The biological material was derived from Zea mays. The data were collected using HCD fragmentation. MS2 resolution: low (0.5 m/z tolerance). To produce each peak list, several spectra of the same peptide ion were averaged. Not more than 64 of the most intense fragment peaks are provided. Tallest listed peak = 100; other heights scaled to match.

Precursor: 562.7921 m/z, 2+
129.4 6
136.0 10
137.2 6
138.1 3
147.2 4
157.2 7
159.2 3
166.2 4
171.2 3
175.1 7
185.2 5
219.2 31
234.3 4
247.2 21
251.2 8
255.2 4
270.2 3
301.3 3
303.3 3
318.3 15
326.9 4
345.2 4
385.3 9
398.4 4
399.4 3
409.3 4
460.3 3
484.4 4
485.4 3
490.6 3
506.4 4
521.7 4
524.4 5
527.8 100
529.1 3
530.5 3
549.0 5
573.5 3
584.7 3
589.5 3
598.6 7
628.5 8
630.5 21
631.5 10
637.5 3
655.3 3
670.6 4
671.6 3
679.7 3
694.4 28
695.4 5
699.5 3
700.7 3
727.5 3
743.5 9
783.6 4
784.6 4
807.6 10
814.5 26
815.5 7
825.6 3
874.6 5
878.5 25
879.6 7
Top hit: FVALGLDM[Oxidation]SR
P(correct): 0.99
Also possible: none close
Bonds covered: 6 of 9; Residues the ladder does not order: F1-V2, G5-L6, M8-S9
Assigned peaks: {"157.2": "y1-H2O", "175.1": "y1", "219.2": "a2", "247.2": "b2", "318.3": "b3", "409.3": "y3", "460.3": "a5", "524.4": "y4", "694.4": "y6", "695.4": "y6 13C", "807.6": "y7", "878.5": "y8", "879.6": "y8 13C"}